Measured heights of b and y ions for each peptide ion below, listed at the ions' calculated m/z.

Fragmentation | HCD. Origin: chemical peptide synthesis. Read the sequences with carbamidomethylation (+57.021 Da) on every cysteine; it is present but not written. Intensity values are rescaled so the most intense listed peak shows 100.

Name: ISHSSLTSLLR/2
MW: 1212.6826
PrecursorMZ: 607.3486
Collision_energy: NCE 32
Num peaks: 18
175.119 20 y1
201.123 24 b2
288.203 5 y2
338.182 17 b3
407.209 12 b8^2+
425.214 8 b4
488.319 6 y4
507.291 91 y9^2+
512.246 2 b5
520.293 5 b10^2+
550.807 42 y10^2+
589.367 13 y5
702.451 12 y6
726.378 2 b7
789.483 50 y7
876.515 100 y8
1013.574 9 y9
1100.606 4 y10

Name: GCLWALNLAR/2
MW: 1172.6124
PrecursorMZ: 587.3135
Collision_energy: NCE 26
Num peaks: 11
175.119 6 y1
218.059 56 b2
246.156 11 y2
331.143 35 b3
473.283 20 y4
517.223 11 b4
586.367 43 y5
588.260 6 b5
657.404 83 y6
843.484 100 y7
956.568 45 y8

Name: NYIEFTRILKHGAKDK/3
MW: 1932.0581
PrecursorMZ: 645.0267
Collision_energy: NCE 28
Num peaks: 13
147.113 24 y1
278.114 30 b2
328.180 12 y6^2+
391.198 11 b3
518.293 8 y5
655.352 11 y6
707.420 15 y12^2+
771.941 55 y13^2+
783.447 8 y7
828.483 100 y14^2+
893.984 11 b15^2+
910.015 7 y15^2+
1150.625 6 b9

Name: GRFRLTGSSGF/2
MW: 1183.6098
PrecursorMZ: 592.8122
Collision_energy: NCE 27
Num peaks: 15
166.086 100 y1
214.130 22 b2
223.108 64 y2
310.140 37 y3
366.219 11 b6^2+
397.172 13 y4
438.246 18 b8^2+
454.193 12 y5
481.762 13 b9^2+
510.273 21 b10^2+
555.241 21 y6
564.301 15 y10^2+
668.325 12 y7
824.426 13 y8
971.495 53 y9

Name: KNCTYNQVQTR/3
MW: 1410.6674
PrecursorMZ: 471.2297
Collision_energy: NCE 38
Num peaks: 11
175.119 31 y1
243.145 11 b2
276.167 25 y2
403.176 9 b3
404.225 100 y3
503.294 64 y4
504.223 27 b4
631.352 21 y5
667.287 11 b5
745.395 16 y6
781.330 9 b6

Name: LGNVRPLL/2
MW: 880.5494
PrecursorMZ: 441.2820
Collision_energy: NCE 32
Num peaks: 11
132.102 7 y1
171.113 15 b2
285.156 6 b3
342.239 6 y3
498.340 16 y4
540.325 7 b5
597.408 15 y5
637.378 4 b6
711.451 35 y6
750.462 4 b7
768.473 100 y7

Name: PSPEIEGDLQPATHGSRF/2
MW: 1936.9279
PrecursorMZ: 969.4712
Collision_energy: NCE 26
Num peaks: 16
411.187 11 b4
466.241 8 y4
524.271 8 b5
603.300 8 y5
653.314 11 b6
825.362 8 b8
872.437 51 y8
877.429 100 y16^2+
886.932 9 b17^2+
920.945 12 y17^2+
938.447 8 b9
1000.496 11 y9
1066.505 19 b10
1113.580 8 y10
1285.628 18 y12
1414.671 11 y13

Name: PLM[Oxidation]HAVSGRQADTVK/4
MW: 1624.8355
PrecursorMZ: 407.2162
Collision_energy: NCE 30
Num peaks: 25
147.113 43 y1
211.144 9 b2
246.181 8 y2
248.123 38 b4^2+
283.641 21 b5^2+
333.176 6 b6^2+
347.229 15 y3
358.180 11 b3
376.692 2 b7^2+
409.230 4 y7^2+
423.562 24 y12^3+
427.212 33 b12^3+
437.741 7 y8^2+
460.894 12 b13^3+
472.574 27 y13^3+
481.257 100 y9^2+
495.238 28 b4
510.268 50 y14^3+
530.791 69 y10^2+
547.282 4 b10^2+
566.309 50 y11^2+
634.839 28 y12^2+
640.314 34 b12^2+
690.838 30 b13^2+
708.357 3 y13^2+

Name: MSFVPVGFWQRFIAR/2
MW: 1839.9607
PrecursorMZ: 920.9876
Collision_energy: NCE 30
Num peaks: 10
175.119 72 y1
219.080 13 b2
366.148 100 b3
465.217 25 b4
506.309 7 y4
590.822 9 y9^2+
688.883 76 y11^2+
738.417 12 y12^2+
1376.759 42 y11
1666.856 13 b14

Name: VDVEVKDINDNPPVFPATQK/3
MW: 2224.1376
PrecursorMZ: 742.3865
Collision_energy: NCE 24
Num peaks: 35
147.113 3 y1
215.103 12 b2
272.658 1 y5^2+
275.171 1 y2
314.171 5 b3
346.192 1 y6^2+
376.219 2 y3
443.214 9 b4
444.253 6 y8^2+
447.256 1 y4
492.779 100 y9^2+
506.769 1 b9^2+
542.282 6 b5
544.309 18 y5
549.801 2 y10^2+
564.283 7 b10^2+
607.314 2 y11^2+
621.304 8 b11^2+
669.830 3 b12^2+
691.377 12 y6
718.357 1 b13^2+
785.404 2 b7
790.446 4 y7
842.439 2 y15^2+
887.499 57 y8
891.973 3 y16^2+
898.488 4 b8
956.494 5 y17^2+
984.551 26 y9
1006.028 4 y18^2+
1012.531 3 b9
1063.542 2 y19^2+
1098.594 1 y10
1127.558 7 b10
1241.601 19 b11